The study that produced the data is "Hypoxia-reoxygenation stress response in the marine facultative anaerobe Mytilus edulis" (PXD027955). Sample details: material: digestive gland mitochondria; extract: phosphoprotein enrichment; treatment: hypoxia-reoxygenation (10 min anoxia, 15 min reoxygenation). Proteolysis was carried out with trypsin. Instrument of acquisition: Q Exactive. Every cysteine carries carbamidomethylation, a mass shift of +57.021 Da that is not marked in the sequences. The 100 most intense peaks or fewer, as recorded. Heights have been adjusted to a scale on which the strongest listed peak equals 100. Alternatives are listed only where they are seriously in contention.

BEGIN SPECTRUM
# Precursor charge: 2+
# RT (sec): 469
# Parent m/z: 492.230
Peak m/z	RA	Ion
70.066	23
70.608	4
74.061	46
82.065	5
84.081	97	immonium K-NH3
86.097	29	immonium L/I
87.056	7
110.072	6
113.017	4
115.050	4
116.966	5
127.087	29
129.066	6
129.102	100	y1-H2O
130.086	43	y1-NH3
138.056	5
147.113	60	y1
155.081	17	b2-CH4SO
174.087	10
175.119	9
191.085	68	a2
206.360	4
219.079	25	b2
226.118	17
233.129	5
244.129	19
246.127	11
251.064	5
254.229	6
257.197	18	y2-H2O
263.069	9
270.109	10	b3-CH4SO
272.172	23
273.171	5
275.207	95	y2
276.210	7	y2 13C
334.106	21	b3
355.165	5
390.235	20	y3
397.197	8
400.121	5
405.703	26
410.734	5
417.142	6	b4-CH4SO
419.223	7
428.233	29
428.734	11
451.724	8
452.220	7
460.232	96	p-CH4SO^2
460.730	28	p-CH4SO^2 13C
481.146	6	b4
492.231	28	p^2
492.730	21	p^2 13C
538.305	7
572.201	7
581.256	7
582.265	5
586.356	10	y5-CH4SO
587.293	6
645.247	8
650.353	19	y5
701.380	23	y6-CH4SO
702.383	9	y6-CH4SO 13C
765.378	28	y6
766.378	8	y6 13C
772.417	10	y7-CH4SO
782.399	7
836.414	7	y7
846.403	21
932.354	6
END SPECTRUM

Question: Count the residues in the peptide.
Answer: 8 residues in total.

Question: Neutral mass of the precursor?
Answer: The expression (m/z − 1.00728) × 2 evaluates to 982.445 Da.

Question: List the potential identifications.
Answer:
1. M[Oxidation]ADM[Oxidation]IDKK	0.99

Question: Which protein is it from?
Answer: PTGR3 (MEDL_757, A0A8S3PQQ4), residues 593 to 600.